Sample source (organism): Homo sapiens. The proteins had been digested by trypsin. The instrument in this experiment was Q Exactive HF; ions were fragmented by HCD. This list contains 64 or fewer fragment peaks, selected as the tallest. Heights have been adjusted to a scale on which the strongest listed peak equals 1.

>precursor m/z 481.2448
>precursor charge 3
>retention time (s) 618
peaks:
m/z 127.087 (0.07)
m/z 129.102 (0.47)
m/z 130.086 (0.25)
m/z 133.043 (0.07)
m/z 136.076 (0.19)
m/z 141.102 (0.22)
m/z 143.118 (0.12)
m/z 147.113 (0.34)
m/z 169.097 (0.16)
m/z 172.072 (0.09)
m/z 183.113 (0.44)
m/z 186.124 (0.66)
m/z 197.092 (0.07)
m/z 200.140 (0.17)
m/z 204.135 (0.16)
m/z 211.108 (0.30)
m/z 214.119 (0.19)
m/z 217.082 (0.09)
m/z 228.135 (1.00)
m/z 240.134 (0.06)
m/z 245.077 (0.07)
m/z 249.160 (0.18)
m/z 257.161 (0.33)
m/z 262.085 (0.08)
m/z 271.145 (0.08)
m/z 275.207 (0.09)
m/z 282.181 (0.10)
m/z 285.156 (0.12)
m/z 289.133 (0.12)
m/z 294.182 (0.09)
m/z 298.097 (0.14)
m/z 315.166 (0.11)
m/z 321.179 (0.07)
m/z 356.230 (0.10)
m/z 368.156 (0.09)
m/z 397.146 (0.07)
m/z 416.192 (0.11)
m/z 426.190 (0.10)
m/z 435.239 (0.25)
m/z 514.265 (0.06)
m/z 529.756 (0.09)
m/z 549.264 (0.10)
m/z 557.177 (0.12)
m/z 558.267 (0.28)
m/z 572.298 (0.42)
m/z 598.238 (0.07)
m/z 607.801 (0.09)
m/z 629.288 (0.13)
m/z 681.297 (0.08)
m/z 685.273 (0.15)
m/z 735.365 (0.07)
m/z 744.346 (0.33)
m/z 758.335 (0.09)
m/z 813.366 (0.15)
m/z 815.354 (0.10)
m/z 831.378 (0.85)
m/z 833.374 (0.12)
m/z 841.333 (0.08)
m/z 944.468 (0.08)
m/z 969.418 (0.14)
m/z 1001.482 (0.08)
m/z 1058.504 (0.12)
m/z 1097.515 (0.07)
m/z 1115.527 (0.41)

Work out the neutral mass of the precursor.
Taking the proton mass 1.00728 off the m/z and then multiplying by 3 gives 1440.713 Da.

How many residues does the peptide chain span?
Number of residues: 14.

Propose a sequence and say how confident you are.
INVGGGLSGDHC(cam)KK (0.99)

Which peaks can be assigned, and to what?
y1-H2O (129.102), y1-NH3 (130.086), C(cam) immonium (133.043), y1 (147.113), GGG internal (172.072), NV-CO internal (186.124), a2 (200.140), b2-NH3 (211.108), NV internal (214.119), b2 (228.135), y2 (275.207), GGGL internal (285.156), C(cam)K internal (289.133), HC(cam) internal (298.097), GGLS internal (315.166), SGDH internal (397.146), y7++ (416.192), HC(cam)K internal (426.190), y3 (435.239), y10++ (529.756), y11-H2O++ (549.264), y11++ (558.267), y4 (572.298), y12++ (607.801), y6 (744.346), y7-H2O (813.366), y7 (831.378), y8 (944.468), y9 (1001.482), y10 (1058.504), y11-H2O (1097.515), y11 (1115.527)

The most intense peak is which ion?
The peak at m/z 228.135 comes from b2, that is, the first 2 residues (IN), charge 1+.

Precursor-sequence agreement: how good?
Calculation gives m/z 481.2454, hence an error of -1.2 ppm.

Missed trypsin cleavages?
1 in total, after K13.

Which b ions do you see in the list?
b2.